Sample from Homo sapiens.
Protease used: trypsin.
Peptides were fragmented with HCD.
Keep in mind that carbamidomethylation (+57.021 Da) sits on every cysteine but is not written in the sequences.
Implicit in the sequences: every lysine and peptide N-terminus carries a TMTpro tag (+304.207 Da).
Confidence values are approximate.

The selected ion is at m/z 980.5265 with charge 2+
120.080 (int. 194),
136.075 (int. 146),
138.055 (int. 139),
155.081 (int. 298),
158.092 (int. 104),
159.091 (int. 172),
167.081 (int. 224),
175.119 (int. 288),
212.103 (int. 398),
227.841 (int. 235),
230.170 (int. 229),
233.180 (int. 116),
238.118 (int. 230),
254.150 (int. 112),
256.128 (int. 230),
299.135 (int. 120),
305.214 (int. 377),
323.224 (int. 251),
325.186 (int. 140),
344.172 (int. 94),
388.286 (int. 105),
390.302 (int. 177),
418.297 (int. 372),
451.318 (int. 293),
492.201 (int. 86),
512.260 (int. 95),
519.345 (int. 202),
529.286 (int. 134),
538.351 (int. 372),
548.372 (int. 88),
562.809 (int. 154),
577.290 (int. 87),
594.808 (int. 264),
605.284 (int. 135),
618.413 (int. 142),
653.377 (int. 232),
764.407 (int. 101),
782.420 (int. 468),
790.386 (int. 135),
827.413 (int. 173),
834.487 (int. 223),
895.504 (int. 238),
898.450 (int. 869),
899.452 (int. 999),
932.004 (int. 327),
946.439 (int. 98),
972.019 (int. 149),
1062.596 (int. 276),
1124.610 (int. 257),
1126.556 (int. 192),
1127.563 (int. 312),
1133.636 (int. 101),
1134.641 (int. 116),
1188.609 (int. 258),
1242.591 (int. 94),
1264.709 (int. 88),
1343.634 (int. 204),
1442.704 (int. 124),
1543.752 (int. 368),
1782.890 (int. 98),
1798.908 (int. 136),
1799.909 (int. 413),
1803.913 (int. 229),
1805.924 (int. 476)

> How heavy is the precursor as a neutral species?
Applying (m/z − 1.00728) × 2 yields 1959.038 Da.

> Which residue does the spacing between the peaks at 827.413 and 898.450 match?
Difference 71.037, in line with alanine (A) (residue mass 71.037).

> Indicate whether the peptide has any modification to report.
Nope.

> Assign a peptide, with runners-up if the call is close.
LTVTDLDAPNSPAWR
Chance of being right: 99%
Other candidates: nothing close

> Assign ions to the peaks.
158.092  y1-17
159.091  immonium W
175.119  y1
238.118  int(SPA-18)
256.128  int(SPA)
299.135  int(PNS)
305.214  intact tag
344.172  y2-17
390.302  a1
418.297  b1
512.260  y4-17
519.345  b2
529.286  y4
618.413  b3
827.413  y7
834.487  b5
898.450  y8
972.019  p-17(2+)
1062.596  b7
1126.556  y10
1133.636  b8
1134.641  b8 M+1